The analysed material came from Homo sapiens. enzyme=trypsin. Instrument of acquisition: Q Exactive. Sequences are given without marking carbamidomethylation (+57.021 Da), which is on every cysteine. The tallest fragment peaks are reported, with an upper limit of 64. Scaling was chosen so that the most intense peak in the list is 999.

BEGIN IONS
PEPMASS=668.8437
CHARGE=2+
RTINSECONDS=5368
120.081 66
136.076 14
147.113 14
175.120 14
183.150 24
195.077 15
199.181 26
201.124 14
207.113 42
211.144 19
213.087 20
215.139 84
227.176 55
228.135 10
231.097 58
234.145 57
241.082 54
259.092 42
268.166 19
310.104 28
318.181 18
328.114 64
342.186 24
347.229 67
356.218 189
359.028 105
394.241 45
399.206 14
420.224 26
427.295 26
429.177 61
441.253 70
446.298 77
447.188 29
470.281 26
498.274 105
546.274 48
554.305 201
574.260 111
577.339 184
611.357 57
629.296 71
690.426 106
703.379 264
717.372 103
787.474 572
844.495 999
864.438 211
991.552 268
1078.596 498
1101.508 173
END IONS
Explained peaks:
imm F: 120.081
y1: 147.113
internal PI-CO: 183.150
internal IS: 201.124
internal PI: 211.144
a2: 231.097
y2: 234.145
b2-H2O: 241.082
b2: 259.092
internal GPI: 268.166
b3-H2O: 328.114
internal PIM: 342.186
y3: 347.229
y7^2: 394.241
internal GPIM: 399.206
internal PIMV: 441.253
y4: 446.298
y5: 577.339
y6: 690.426
y7: 787.474
y8: 844.495
y10: 1078.596
Likeliest peptide: EESFGPIMVISK, 99%
Intensity explained: 56%
Cleavages seen: 9 of 11
Observed mass: 1335.673 Da
Stretches of unproven order: S3-F4